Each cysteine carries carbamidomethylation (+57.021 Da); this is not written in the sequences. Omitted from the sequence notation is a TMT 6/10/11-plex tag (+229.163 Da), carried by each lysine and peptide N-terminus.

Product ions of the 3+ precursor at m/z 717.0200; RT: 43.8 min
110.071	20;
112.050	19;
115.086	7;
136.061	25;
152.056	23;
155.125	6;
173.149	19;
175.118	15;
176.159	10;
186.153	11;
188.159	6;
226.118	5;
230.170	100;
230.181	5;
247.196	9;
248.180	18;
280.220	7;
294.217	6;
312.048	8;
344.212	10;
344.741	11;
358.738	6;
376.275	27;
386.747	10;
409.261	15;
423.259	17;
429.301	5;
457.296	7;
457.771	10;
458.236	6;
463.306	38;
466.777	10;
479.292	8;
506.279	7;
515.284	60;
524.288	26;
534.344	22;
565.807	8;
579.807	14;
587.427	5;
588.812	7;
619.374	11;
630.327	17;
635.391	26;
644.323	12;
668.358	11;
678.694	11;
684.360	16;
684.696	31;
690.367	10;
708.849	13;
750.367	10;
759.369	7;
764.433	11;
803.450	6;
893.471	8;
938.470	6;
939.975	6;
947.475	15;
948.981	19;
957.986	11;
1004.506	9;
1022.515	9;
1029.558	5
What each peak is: 230.170 -> cleaved tag | 294.217 -> b1^2 | 358.738 -> b2^2 | 376.275 -> y1 | 423.259 -> b3^2 | 457.771 -> b4-H3PO4^2 | 463.306 -> y2 | 515.284 -> b5-H3PO4^2 | 534.344 -> y3 | 579.807 -> b6-H3PO4^2 | 587.427 -> b1 | 635.391 -> y4 | 644.323 -> b7-H3PO4^2 | 684.360 -> prec-H3PO4^3 | 684.696 -> prec-H3PO4^3 M+1 | 708.849 -> b8-H3PO4^2 | 759.369 -> b9-H3PO4^2 | 764.433 -> y5 | 893.471 -> y6 | 1004.506 -> y7-H2O | 1022.515 -> y7 | 1029.558 -> b5-H3PO4
Candidates, best first:
1. KEES[+79.9663]DEEETASK (very high, 99%)
Modified residues: phosphorylation on S4 | Calculated mass: 2148.0444 Da | Precursor error: -2.9 ppm | Organism: Homo sapiens | Residues the ladder does not order: S4-D5

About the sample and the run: The biological material was derived from Homo sapiens. Protease: trypsin. The instrument was Q Exactive.